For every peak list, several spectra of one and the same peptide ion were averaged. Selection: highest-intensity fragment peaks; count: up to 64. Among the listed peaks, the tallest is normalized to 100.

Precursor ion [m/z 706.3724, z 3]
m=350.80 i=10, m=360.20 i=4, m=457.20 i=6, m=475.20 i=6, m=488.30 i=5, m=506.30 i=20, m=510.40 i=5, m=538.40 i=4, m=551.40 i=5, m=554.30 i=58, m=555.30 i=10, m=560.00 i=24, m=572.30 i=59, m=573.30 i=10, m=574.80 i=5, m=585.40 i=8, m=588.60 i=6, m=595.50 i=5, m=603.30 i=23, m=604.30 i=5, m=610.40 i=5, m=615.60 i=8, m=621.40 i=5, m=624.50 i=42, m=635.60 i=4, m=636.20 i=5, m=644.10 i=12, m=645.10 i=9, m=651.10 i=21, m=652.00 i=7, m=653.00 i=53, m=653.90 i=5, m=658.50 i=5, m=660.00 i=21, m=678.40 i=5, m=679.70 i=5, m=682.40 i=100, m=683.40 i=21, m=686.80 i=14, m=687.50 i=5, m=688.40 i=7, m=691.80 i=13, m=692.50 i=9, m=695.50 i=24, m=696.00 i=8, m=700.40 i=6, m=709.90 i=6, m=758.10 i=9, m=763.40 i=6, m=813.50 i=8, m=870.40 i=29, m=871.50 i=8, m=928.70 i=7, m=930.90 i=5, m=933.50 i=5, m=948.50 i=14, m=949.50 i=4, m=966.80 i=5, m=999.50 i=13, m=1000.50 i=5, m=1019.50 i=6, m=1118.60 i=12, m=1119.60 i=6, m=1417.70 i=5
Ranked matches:
1. GQAALEHLQAVEGIPPPFDK (0.99)
Mods: none
Chemical formula: C96H149N25O29
Calculated monoisotopic mass: 2116.0953 Da
Backbone bonds with an ion: 11 of 19
Residues whose order the peaks leave open: G1-Q2, A4-Q9, P17-F18, D19-K20
Marked peaks:
mz,ion
350.80,y6++
488.30,y4-H2O
506.30,y4
510.40,b10++
560.00,b11++
585.40,y11++
603.30,y5
604.30,y5 M+1
624.50,b12++
653.00,b13++
682.40,y6-H2O
683.40,y6-H2O M+1
758.10,b15++
813.50,y7
870.40,y8
871.50,y8 M+1
928.70,b18++
930.90,y17++
948.50,b9
949.50,b9 M+1
966.80,y18++
999.50,y9
1000.50,y9 M+1
1019.50,b10
1118.60,b11
1119.60,b11 M+1
1417.70,b14

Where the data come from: organism=Schizosaccharomyces pombe. Precursor fragmentation: CID. Fragment masses are of low resolution, good to about 0.5 m/z.